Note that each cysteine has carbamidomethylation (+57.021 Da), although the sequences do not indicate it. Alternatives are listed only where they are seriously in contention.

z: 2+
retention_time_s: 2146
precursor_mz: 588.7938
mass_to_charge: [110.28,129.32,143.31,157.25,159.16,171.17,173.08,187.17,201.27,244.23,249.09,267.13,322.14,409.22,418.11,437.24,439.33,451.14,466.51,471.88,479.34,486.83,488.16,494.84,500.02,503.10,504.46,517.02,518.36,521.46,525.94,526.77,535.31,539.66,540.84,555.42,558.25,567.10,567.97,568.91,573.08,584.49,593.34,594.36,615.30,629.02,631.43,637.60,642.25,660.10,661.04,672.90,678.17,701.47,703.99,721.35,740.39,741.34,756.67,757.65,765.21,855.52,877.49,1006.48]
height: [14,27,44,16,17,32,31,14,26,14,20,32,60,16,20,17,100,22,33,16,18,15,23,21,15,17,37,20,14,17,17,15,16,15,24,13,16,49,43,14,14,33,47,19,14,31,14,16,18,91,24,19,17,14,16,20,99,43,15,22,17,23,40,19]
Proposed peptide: AVEHFAAEFR
Probability: 99%
Modifications: none
Calculated monoisotopic mass: 1175.5724 Da
Matched intensity: 38%
Bond coverage: 6 of 9
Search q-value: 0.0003
Protein match: 1-deoxy-D-xylulose 5-phosphate reductoisomerase (dxr, A0A2N9ASX5)
Neutral mass: 1175.573 Da
Order not fixed by the main ion series: A1-V2, F9-R10
Peaks accounted for: 439.33 y7²⁺; 740.39 y6; 322.14 y2; 593.34 y5; 143.31 a2; 741.34 y6 iso1; 877.49 y7; 584.49 b5; 171.17 b2; 855.52 b8; 451.14 y3; 1006.48 y8; 594.36 y5 iso1; 437.24 b4; 409.22 a4; 110.28 Imm-H

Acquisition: Origin (species): Methylorubrum extorquens PA1. The study examines how rare-earth elements such as La3+ regulate methanol dehydrogenases and other proteins in the phyllosphere bacterium Methylobacterium extorquens PA1. Proteomes of bacteria recovered from Arabidopsis thaliana leaves (in planta) were compared with those of bacteria grown on plates, and La3+-regulated proteins were identified in defined media. Cells lysed in 8 M urea by sonication, reduced with TCEP, alkylated with iodoacetamide, trypsin-digested, C18-desalted; nanoLC on a 50 cm EASY-Spray C18 column, Orbitrap Fusion DDA top-speed with HCD and ion-trap MS2. The proteins had been digested by trypsin. Precursors were fragmented using HCD; instrument: Orbitrap Fusion. Fragment masses are of low resolution, good to about 0.5 m/z.